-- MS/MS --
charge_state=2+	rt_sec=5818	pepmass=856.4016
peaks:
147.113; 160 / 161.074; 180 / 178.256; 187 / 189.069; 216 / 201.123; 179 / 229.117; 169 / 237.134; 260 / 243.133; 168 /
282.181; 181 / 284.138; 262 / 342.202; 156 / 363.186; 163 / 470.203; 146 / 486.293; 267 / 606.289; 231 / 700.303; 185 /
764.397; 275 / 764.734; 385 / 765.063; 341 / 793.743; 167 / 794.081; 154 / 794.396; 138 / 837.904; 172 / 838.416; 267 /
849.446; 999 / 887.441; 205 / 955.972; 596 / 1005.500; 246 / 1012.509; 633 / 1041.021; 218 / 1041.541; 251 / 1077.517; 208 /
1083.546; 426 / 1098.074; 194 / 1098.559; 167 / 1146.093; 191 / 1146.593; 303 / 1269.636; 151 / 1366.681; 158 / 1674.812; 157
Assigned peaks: 849.45 = y7, 1012.51 = y8, 1083.55 = y9, 1269.64 = y10, 1366.68 = y11, 470.20 = int(DPWA)
Best hit: TEDPWAYPTALYER
Posterior probability: 90%
Alternatives: none found
Molecular formula: C79H110N18O25
Calculated monoisotopic mass: 1710.7890 Da
Mass error: -0.2 ppm
Matched intensity: 25%
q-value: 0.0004
Measured neutral mass: 1710.789 Da
Order not shown by the fragments: T1-D3, P8-R14

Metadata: Conditions of this sample: organism: Saccharomyces cerevisiae. The peptides come from proteins digested with trypsin. The data were collected using HCD fragmentation.